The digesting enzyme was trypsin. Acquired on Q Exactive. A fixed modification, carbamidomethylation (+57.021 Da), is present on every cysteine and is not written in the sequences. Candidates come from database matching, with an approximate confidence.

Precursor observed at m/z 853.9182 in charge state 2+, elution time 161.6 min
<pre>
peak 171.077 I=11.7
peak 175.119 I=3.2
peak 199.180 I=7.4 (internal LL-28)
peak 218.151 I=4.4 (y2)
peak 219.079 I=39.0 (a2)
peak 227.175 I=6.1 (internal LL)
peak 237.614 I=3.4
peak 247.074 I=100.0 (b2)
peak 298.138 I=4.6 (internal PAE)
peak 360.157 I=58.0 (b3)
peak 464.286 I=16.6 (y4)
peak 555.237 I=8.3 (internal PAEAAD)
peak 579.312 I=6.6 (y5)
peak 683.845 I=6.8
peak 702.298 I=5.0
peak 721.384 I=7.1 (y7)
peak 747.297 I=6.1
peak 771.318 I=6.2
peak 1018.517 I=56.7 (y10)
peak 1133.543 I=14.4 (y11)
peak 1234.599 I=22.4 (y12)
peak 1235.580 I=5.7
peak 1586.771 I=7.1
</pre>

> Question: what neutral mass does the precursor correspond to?
Multiplying (m/z − 1.00728) by 2 gives a neutral mass of 1705.822 Da.

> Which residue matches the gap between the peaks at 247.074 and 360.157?
The gap equals 113.083 and corresponds to leucine or isoleucine (L/I), which has a residue mass of 113.084.

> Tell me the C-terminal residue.
Lysine (K).

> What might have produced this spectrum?
1. DMLLTDPAEAADFVAK - near certain